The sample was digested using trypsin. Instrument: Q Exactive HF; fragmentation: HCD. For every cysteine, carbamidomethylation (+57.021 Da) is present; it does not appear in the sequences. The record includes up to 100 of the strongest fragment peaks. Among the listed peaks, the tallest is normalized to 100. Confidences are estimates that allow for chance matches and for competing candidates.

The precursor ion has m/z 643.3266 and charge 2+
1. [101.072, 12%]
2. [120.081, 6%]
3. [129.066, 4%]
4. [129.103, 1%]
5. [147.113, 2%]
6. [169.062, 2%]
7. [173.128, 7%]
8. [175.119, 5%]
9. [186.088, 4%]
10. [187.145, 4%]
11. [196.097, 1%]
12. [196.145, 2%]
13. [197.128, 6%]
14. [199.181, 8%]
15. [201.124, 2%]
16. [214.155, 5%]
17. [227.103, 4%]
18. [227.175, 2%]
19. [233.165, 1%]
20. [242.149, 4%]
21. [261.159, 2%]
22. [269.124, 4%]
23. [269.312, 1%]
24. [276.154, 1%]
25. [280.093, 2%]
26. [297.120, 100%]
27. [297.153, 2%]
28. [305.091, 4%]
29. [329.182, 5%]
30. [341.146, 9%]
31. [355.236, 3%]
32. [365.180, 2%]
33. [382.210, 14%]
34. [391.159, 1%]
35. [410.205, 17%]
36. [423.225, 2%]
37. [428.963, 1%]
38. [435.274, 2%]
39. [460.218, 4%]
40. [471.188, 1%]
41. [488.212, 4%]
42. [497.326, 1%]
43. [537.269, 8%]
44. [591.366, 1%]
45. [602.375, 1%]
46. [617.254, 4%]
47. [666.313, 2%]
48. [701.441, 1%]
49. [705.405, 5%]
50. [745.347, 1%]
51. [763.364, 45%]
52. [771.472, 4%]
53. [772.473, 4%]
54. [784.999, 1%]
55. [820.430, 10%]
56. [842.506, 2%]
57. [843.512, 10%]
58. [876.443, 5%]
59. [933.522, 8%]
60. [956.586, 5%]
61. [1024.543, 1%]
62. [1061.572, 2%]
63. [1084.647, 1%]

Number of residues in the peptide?
11 residues.

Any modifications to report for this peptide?
Yes. Mods: cyclisation to pyroglutamate on the N-terminus.

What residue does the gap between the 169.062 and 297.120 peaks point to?
The peaks are 128.058 apart, matching glutamine (Q) with residue mass 128.059.

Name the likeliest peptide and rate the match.
1. (pyro)-QGQLLPENFEK (confidence 99%)

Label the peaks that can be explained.
297.120 (b3), 763.364 (y6), 410.205 (b4), 382.210 (a4), 101.072 (Q immonium), 341.146 (internal-PEN), 537.269 (y4), 199.181 (internal-LL-28), 120.081 (F immonium), 214.155 (internal-QL-28), 876.443 (y7), 242.149 (internal-QL), 617.254 (internal-PENFE), 186.088 (internal-GQ), 227.103 (internal-PE), 269.124 (a3), 488.212 (internal-PENF), 355.236 (internal-QLL), 147.113 (y1), 227.175 (internal-LL), 169.062 (b2), 423.225 (y3), 280.093 (b3-17), 666.313 (y5), 745.347 (y6-18), 129.103 (y1-18), 391.159 (internal-ENF), 276.154 (y2)

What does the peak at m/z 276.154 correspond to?
mz=276.154; ion=y2; description=the last 2 residues (EK), charge 1+

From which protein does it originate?
S-formylglutathione hydrolase (SMACR_02251, A0A8S8ZJR2), residues 346 to 356.